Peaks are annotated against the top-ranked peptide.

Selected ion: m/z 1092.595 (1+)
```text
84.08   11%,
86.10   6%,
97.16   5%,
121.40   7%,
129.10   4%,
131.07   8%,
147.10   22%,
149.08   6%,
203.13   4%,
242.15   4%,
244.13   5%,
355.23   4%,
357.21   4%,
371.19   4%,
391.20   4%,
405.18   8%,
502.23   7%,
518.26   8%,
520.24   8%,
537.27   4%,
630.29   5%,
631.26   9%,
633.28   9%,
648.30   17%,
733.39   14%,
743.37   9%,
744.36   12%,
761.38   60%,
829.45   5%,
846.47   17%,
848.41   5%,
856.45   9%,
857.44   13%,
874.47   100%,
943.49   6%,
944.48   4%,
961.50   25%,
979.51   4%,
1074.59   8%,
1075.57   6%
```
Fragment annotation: b(2)+ = 244.13, b(3)+ = 391.20, b(4)+ = 520.24, b(5)+ = 648.30, b(6)+ = 761.38, b(7)+ = 874.47, b(8)+ = 961.50, b(4)-H2O+ = 502.23, b(5)-H2O+ = 630.29, b(6)-H2O+ = 743.37, b(6)-NH3+ = 744.36, b(7)-H2O+ = 856.45, b(7)-NH3+ = 857.44, b(8)-H2O+ = 943.49, a(6)+ = 733.39, a(7)+ = 846.47, precursor-H2O+ = 1074.59, precursor-NH3+ = 1075.57, int QL = 242.15, int QLI = 355.23, int EQL = 371.19, int FEQ = 405.18, int FEQL = 518.26, Imm-K-NH3 = 84.08, Imm-L/I = 86.10
Best hit: KDFEQLISI - 0.99
Chemical formula: C50H81N11O16; Theoretical neutral mass: 1091.5863 Da; Share of listed intensity explained: 79%; Backbone bonds with an ion: 7 of 8; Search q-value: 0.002; Measured neutral mass: 1091.588 Da; Order not fixed by the main ion series: K1-D2

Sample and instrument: Sample from Homo sapiens. The sample: strain: HMy2.C1R transfected with HLA-B*40:02; material: B lymphoblastoid cells; extract: HLA class I-bound peptides (W6/32 immunoaffinity, acid elution). The peptides were analyzed without enzymatic digestion. Instrument: Q Exactive; fragmentation: HCD.